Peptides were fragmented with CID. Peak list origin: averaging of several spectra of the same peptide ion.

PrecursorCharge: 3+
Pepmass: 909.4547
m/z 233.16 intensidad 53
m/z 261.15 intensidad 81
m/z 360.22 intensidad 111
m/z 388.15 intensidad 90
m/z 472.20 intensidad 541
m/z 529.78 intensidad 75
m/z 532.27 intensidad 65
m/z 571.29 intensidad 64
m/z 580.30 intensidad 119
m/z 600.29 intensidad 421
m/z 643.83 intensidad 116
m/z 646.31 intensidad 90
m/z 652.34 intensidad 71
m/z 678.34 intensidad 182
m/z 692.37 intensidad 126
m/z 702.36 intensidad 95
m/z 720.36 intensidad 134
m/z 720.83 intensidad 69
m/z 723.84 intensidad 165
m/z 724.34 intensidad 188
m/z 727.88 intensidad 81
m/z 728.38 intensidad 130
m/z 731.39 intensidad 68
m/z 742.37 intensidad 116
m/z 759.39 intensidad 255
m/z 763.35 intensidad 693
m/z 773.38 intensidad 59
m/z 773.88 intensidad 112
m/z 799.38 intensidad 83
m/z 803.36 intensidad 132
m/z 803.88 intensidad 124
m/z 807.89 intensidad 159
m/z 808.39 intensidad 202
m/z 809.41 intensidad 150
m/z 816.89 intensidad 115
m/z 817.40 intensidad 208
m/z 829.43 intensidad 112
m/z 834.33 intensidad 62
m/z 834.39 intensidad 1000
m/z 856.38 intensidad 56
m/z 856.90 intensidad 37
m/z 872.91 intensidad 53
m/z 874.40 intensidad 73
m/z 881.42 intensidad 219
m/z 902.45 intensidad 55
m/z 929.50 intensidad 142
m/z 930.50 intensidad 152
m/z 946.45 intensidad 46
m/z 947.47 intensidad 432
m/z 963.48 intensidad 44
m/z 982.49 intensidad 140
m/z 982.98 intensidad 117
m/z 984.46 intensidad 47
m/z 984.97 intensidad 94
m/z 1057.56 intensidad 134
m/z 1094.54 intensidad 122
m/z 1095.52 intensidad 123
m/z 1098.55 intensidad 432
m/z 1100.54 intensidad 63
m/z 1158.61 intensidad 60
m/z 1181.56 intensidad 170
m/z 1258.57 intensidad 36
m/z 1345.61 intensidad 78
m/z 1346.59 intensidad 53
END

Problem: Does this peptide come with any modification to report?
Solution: Affirmative: acetylation on K8 and carbamidomethylation on C12.

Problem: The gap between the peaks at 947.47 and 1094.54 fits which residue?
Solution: The match is phenylalanine (F): gap 147.07, residue mass 147.07.

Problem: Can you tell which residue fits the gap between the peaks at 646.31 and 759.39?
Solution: The separation is 113.08, consistent with leucine or isoleucine (L/I) at residue mass 113.08.

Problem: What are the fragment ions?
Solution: 233.16 internal FI-CO, 261.15 internal FI, 388.15 internal QC[Carbamidomethyl]V, 472.20 y5, 532.27 b5, 571.29 b10-NH3 2+, 600.29 y6, 643.83 b11 2+, 646.31 b6, 720.83 y13 2+, 723.84 b12 2+, 724.34 b12 2+ 13C, 731.39 a7, 742.37 b7-NH3, 759.39 b7, 763.35 y7, 773.38 b13 2+, 807.89 b14-H2O 2+, 808.39 b14-NH3 2+, 816.89 b14 2+, 817.40 b14 2+ 13C, 834.39 y8, 881.42 b15-H2O 2+, 929.50 b8, 930.50 b8 13C, 947.47 y9, 982.49 b17 2+, 982.98 b17 2+ 13C, 984.46 y17 2+, 984.97 y17 2+ 13C, 1057.56 b9, 1094.54 y10, 1158.61 b10, 1181.56 y11

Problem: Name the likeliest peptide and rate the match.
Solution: VIGFDNIK[Acetyl]QTQC[Carbamidomethyl]VSFIAYKPPGSD - 99%